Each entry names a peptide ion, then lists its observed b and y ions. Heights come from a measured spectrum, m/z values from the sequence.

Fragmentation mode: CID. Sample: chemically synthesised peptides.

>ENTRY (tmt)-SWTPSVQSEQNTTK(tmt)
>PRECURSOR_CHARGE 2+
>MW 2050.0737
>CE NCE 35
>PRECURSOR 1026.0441
[317.202,8] [b1]
[376.276,17] [y1]
[477.323,8] [y2]
[503.282,25] [b2]
[578.371,17] [y3]
[604.329,75] [b3]
[692.414,17] [y4]
[724.383,33] [y11++]
[788.414,17] [b5]
[820.473,17] [y5]
[887.482,25] [b6]
[949.515,17] [y6]
[1015.541,8] [b7]
[1036.547,17] [y7]
[1164.606,25] [y8]
[1231.616,17] [b9]
[1263.674,17] [y9]
[1350.706,8] [y10]
[1359.674,8] [b10]
[1447.759,100] [y11]
[1548.807,17] [y12]

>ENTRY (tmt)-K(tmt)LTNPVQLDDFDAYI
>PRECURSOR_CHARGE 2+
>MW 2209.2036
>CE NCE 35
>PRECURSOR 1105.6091
[587.428,6] [b1]
[620.395,16] [b7++]
[676.937,8] [b8++]
[700.512,3] [b2]
[734.450,28] [b9++]
[791.964,44] [b10++]
[801.560,4] [b3]
[865.498,12] [b11++]
[915.603,28] [b4]
[923.012,100] [b12++]
[958.530,84] [b13++]
[1012.656,3] [b5]
[1040.062,42] [b14++]
[1111.724,6] [b6]
[1239.782,10] [b7]
[1295.615,2] [y11]
[1352.867,5] [b8]
[1467.894,3] [b9]
[1582.921,2] [b10]

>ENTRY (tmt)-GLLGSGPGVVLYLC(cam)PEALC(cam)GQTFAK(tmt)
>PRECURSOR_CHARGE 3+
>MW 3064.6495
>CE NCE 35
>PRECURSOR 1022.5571
[376.276,57] [y1]
[400.276,13] [b2]
[412.247,4] [y5++]
[440.758,2] [y6++]
[447.313,48] [y2]
[513.360,24] [b3]
[520.773,2] [y7++]
[570.381,9] [b4]
[577.315,9] [y8++]
[594.381,37] [y3]
[657.413,11] [b5]
[677.355,7] [y10++]
[695.429,52] [y4]
[714.435,20] [b6]
[725.882,100] [y11++]
[805.897,33] [y12++]
[811.488,7] [b7]
[823.488,17] [y5]
[862.439,80] [y13++]
[868.509,15] [b8]
[880.509,74] [y6]
[943.971,20] [y14++]
[967.577,57] [b9]
[1000.513,24] [y15++]
[1040.540,85] [y7]
[1050.047,4] [y16++]
[1066.646,59] [b10]
[1099.581,7] [y17++]
[1128.092,2] [y18++]
[1153.624,39] [y8]
[1176.618,9] [y19++]
[1179.730,83] [b11]
[1205.129,7] [y20++]
[1224.661,17] [y9]
[1248.645,4] [y21++]
[1277.156,4] [y22++]
[1333.698,2] [y23++]
[1342.793,41] [b12]
[1353.703,4] [y10]
[1390.240,2] [y24++]
[1450.756,70] [y11]
[1455.877,91] [b13]
[1610.787,22] [y12]
[1615.908,74] [b14]
[1723.871,7] [y13]
[1842.003,4] [b16]
[1886.934,4] [y14]
[1913.040,2] [b17]

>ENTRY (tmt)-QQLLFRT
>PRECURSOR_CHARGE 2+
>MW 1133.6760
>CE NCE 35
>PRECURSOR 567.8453
[276.167,6] [y2]
[358.229,19] [b1]
[389.235,6] [y6++]
[423.235,11] [y3]
[486.287,33] [b2]
[508.316,100] [b6++]
[536.319,53] [y4]
[599.371,39] [b3]
[649.403,11] [y5]
[712.456,78] [b4]
[777.462,22] [y6]
[859.524,31] [b5]

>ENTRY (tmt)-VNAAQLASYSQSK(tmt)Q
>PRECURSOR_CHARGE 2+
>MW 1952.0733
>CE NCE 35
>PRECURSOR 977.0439
[329.239,9] [b1]
[443.282,17] [b2]
[504.334,9] [y2]
[514.319,20] [b3]
[585.356,26] [b4]
[591.366,16] [y3]
[713.414,57] [b5]
[719.425,9] [y4]
[720.388,3] [y11++]
[806.457,37] [y5]
[826.498,52] [b6]
[897.536,47] [b7]
[904.009,100] [b13++]
[969.520,14] [y6]
[984.568,9] [b8]
[1056.552,56] [y7]
[1127.589,56] [y8]
[1147.631,6] [b9]
[1234.663,8] [b10]
[1240.673,33] [y9]
[1362.721,6] [b11]
[1368.732,19] [y10]
[1439.769,17] [y11]
[1449.754,5] [b12]
[1510.806,7] [y12]
[1624.849,18] [y13]